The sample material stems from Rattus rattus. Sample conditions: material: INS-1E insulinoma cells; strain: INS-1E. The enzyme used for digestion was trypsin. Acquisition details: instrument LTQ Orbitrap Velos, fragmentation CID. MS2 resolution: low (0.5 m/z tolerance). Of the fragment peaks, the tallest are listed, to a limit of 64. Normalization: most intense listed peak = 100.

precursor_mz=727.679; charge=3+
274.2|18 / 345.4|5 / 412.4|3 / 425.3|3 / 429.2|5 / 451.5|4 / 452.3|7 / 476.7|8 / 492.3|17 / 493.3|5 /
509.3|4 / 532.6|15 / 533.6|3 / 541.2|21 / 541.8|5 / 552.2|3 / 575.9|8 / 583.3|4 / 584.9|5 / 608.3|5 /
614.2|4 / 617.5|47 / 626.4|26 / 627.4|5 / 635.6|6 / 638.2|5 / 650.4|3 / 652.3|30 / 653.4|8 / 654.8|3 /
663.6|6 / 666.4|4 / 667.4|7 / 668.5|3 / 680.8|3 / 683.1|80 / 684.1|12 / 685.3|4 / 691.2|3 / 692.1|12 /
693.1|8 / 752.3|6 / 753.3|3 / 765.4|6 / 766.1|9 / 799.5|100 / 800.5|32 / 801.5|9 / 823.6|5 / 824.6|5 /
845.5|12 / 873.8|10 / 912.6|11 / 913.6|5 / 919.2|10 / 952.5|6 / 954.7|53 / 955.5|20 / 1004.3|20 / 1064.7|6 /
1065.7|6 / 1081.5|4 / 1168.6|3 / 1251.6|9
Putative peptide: [iTRAQ8plex]-M[Oxidation]EGNAEESTLFC[Carbamidomethyl]FAVR
Chance of being right: 99%
Mods: an iTRAQ 8-plex tag on the N-terminus, oxidation on M1 and carbamidomethylation on C12 | Formula: C86[13C]7H145N24[15N]O31S2 | Theoretical neutral mass: 2180.0185 Da | Intensity explained: 64% | Protein: Clathrin heavy chain 1 (Cltc, P11442) | Protein positions: 206-221
Assigned peaks:
| m/z | ion |
|---|---|
| 274.2 | y2 |
| 452.3 | b1 |
| 492.3 | y4 |
| 493.3 | y4 isotope |
| 584.9 | b8++ |
| 626.4 | b9-H2O++ |
| 638.2 | b3 |
| 652.3 | y5 |
| 653.4 | y5 isotope |
| 683.1 | b10-H2O++ |
| 692.1 | b10++ |
| 752.3 | b4 |
| 753.3 | b4 isotope |
| 765.4 | b11++ |
| 799.5 | y6 |
| 800.5 | y6 isotope |
| 845.5 | b12++ |
| 912.6 | y7 |
| 913.6 | y7 isotope |
| 919.2 | b13++ |
| 952.5 | b6 |
| 954.7 | b14++ |
| 1004.3 | b15++ |
| 1081.5 | b7 |
| 1168.6 | b8 |
| 1251.6 | b9-H2O |